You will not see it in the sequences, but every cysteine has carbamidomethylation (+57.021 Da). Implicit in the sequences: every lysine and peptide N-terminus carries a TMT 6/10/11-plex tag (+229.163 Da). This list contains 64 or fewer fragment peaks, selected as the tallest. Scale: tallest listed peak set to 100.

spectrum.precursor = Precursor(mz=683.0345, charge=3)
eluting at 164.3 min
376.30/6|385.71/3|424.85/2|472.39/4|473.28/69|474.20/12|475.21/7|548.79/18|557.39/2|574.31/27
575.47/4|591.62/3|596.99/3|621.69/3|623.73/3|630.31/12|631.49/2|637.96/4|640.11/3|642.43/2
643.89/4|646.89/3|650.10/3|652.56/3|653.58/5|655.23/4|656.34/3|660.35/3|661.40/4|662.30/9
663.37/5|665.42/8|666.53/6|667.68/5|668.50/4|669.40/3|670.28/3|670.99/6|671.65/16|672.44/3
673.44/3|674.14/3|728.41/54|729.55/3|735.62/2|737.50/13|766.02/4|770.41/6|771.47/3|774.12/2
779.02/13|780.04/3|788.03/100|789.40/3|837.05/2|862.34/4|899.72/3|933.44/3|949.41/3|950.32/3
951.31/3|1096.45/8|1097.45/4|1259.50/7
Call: TENFNNFYTLTPK
Estimated confidence: 0.99
Precursor mass error: -0.5 ppm
Matched intensity: 68%
Bonds covered: 6 of 12
Taxon: Mus musculus
Precursor neutral mass: 2046.082 Da
Fragment assignments:
- 376.30: y1+
- 473.28: y2+
- 574.31: y3+
- 949.41: b6+
- 1096.45: b7+
- 548.79: b7++
- 1259.50: b8+
- 630.31: b8++
- 788.03: b11++
- 770.41: y5-H2O+
- 671.65: b9-H2O++
- 779.02: b11-H2O++
- 728.41: b10-H2O++ or y10-H2O++
- 737.50: y10++ or b10++
- 474.20: y2+ 13C
- 575.47: y3+ 13C
- 1097.45: b7+ 13C

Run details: The biological material was derived from Mus musculus. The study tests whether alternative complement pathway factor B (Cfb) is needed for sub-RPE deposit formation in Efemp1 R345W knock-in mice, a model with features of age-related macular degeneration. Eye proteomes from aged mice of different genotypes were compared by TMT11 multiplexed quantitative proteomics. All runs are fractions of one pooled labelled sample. The peptides come from proteins digested with trypsin. Mass spectrometer Orbitrap Fusion Lumos, fragmentation CID. Fragments were measured at unit resolution, so match them within 0.5 m/z.